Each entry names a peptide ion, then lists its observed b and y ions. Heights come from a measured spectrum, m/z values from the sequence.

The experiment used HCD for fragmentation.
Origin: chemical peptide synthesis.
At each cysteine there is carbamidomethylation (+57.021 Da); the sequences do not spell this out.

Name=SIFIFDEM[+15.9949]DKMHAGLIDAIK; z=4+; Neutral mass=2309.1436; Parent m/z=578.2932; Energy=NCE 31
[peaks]
m=147.113 h=55 [y1]; m=201.123 h=84 [b2]; m=260.197 h=17 [y2]; m=331.234 h=24 [y3]; m=348.192 h=16 [b3]; m=446.261 h=7 [y4]; m=559.345 h=12 [y5]; m=568.276 h=14 [y15 3+]; m=617.299 h=57 [y16 3+]; m=654.994 h=21 [y17 3+];
m=704.016 h=14 [y18 3+]; m=729.451 h=21 [y7]; m=729.876 h=6 [y13 2+]; m=794.397 h=28 [y14 2+]; m=800.488 h=28 [y8]; m=851.911 h=50 [y15 2+]; m=852.414 h=46 [b7]; m=925.445 h=100 [y16 2+]; m=937.547 h=7 [y9]
$$$$

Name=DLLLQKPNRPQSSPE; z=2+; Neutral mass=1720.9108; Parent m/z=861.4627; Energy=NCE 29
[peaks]
m=148.060 h=1 [y1]; m=229.118 h=37 [b2]; m=245.113 h=28 [y2]; m=332.145 h=4 [y3]; m=342.202 h=71 [b3]; m=455.286 h=21 [b4]; m=570.294 h=9 [y10 2+]; m=583.345 h=6 [b5]; m=634.323 h=5 [y11 2+]; m=644.289 h=6 [y6];
m=652.378 h=3 [b11 2+]; m=690.865 h=13 [y12 2+]; m=695.894 h=3 [b12 2+]; m=739.410 h=14 [b13 2+]; m=747.407 h=9 [y13 2+]; m=787.936 h=2 [b14 2+]; m=800.390 h=3 [y7]; m=803.949 h=10 [y14 2+]; m=914.433 h=3 [y8]; m=922.536 h=1 [b8];
m=1011.485 h=100 [y9]; m=1078.637 h=4 [b9]; m=1139.580 h=28 [y10]; m=1267.639 h=15 [y11]; m=1303.748 h=1 [b11]; m=1380.723 h=5 [y12]; m=1390.780 h=1 [b12]; m=1477.812 h=2 [b13]
$$$$

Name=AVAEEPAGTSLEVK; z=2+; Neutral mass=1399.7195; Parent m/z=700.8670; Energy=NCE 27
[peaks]
m=147.113 h=8 [y1]; m=171.113 h=19 [b2]; m=242.150 h=16 [b3]; m=246.181 h=4 [y2]; m=371.193 h=15 [b4]; m=451.253 h=16 [y9 2+]; m=488.308 h=2 [y4]; m=500.235 h=11 [b5]; m=575.340 h=3 [y5]; m=615.814 h=6 [y12 2+];
m=665.348 h=5 [y13 2+]; m=676.388 h=4 [y6]; m=733.409 h=8 [y7]; m=804.446 h=3 [y8]; m=901.499 h=100 [y9]; m=1030.542 h=18 [y10]; m=1159.584 h=13 [y11]; m=1230.621 h=14 [y12]
$$$$

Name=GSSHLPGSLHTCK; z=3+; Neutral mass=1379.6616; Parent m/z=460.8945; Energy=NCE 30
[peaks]
m=145.061 h=5 [b2]; m=147.113 h=23 [y1]; m=273.129 h=46 [y4 2+]; m=307.143 h=18 [y2]; m=329.671 h=3 [y5 2+]; m=369.152 h=20 [b4]; m=408.191 h=42 [y3]; m=450.224 h=100 [y8 2+]; m=482.236 h=47 [b5]; m=487.246 h=3 [b10 2+];
m=506.766 h=18 [y9 2+]; m=545.250 h=42 [y4]; m=575.295 h=10 [y10 2+]; m=579.289 h=3 [b6]; m=617.785 h=4 [b12 2+]; m=658.334 h=4 [y5]; m=723.342 h=14 [b8]; m=745.366 h=3 [y6]; m=802.388 h=18 [y7]; m=836.426 h=4 [b9];
m=899.440 h=34 [y8]
$$$$

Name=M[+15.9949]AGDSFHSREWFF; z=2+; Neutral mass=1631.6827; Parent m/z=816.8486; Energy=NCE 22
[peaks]
m=219.080 h=2 [b2]; m=313.155 h=5 [y2]; m=391.128 h=8 [b4]; m=499.234 h=2 [y3]; m=567.735 h=6 [b10 2+]; m=621.788 h=2 [y9 2+]; m=625.229 h=2 [b6]; m=660.775 h=54 [b11 2+]; m=707.812 h=12 [y11 2+]; m=734.309 h=100 [b12 2+];
m=762.288 h=10 [b7]; m=784.378 h=7 [y5]; m=871.410 h=13 [y6]; m=1005.421 h=2 [b9]; m=1008.469 h=10 [y7]; m=1134.463 h=7 [b10]; m=1155.537 h=2 [y8]; m=1242.569 h=7 [y9]; m=1320.543 h=4 [b11]
$$$$

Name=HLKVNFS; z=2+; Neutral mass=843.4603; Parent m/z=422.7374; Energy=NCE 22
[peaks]
m=106.050 h=12 [y1]; m=251.150 h=51 [b2]; m=253.118 h=42 [y2]; m=296.682 h=3 [b5 2+]; m=367.161 h=7 [y3]; m=370.216 h=100 [b6 2+]; m=466.230 h=3 [y4]; m=478.314 h=10 [b4]; m=592.357 h=43 [b5]; m=594.325 h=41 [y5];
m=707.409 h=60 [y6]; m=739.425 h=7 [b6]
$$$$

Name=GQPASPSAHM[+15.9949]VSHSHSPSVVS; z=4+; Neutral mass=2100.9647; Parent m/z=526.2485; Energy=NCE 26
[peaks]
m=106.050 h=20 [y1]; m=186.087 h=85 [b2]; m=205.118 h=21 [y2]; m=354.177 h=2 [b4]; m=488.271 h=3 [y5]; m=538.907 h=24 [b16 3+]; m=575.304 h=2 [y6]; m=639.635 h=100 [y19 3+]; m=764.341 h=3 [b15 2+]; m=807.858 h=17 [b16 2+];
m=831.389 h=15 [y16 2+]; m=874.905 h=19 [y17 2+]; m=899.900 h=4 [b18 2+]; m=910.423 h=7 [y18 2+]; m=949.434 h=8 [b19 2+]
$$$$

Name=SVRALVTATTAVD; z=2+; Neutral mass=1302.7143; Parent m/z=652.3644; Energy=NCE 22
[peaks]
m=134.045 h=3 [y1]; m=233.113 h=50 [y2]; m=304.150 h=11 [y3]; m=399.745 h=5 [b8 2+]; m=405.198 h=10 [y4]; m=450.269 h=10 [b9 2+]; m=500.793 h=19 [b10 2+]; m=506.246 h=8 [y5]; m=536.311 h=100 [b11 2+]; m=585.846 h=92 [b12 2+];
m=626.398 h=20 [b6]; m=678.330 h=8 [y7]; m=727.446 h=9 [b7]; m=798.483 h=15 [b8]; m=899.531 h=17 [b9]; m=1000.579 h=17 [b10]; m=1071.616 h=84 [b11]
$$$$

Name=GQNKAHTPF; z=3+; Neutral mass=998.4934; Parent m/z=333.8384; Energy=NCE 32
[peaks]
m=166.086 h=44 [y1]; m=186.087 h=39 [b2]; m=263.139 h=100 [y2]; m=318.664 h=36 [b6 2+]; m=499.262 h=18 [b5]; m=636.321 h=18 [b6]
$$$$

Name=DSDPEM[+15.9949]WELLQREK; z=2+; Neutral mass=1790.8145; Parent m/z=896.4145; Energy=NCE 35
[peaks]
m=147.113 h=23 [y1]; m=203.066 h=16 [b2]; m=276.155 h=8 [y2]; m=318.093 h=23 [b3]; m=415.146 h=13 [b4]; m=432.257 h=47 [y3]; m=544.189 h=21 [b5]; m=551.306 h=7 [y8 2+]; m=560.315 h=67 [y4]; m=624.824 h=23 [y9 2+];
m=673.399 h=84 [y5]; m=689.345 h=8 [y10 2+]; m=691.224 h=13 [b6]; m=737.872 h=89 [y11 2+]; m=786.483 h=99 [y6]; m=795.385 h=3 [y12 2+]; m=877.303 h=7 [b7]; m=915.526 h=100 [y7]; m=1101.605 h=92 [y8]; m=1248.641 h=10 [y9];
m=1377.683 h=4 [y10]; m=1474.736 h=3 [y11]
$$$$

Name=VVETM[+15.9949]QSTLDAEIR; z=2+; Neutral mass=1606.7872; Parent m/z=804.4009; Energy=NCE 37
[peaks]
m=175.119 h=38 [y1]; m=199.144 h=63 [b2]; m=288.203 h=71 [y2]; m=328.187 h=13 [b3]; m=417.246 h=12 [y3]; m=429.234 h=5 [b4]; m=488.283 h=100 [y4]; m=576.270 h=2 [b5]; m=590.287 h=1 [y10 2+]; m=603.310 h=47 [y5];
m=716.394 h=35 [y6]; m=817.441 h=58 [y7]; m=904.473 h=98 [y8]; m=1032.532 h=59 [y9]; m=1179.567 h=8 [y10]; m=1280.615 h=7 [y11]; m=1409.658 h=5 [y12]
$$$$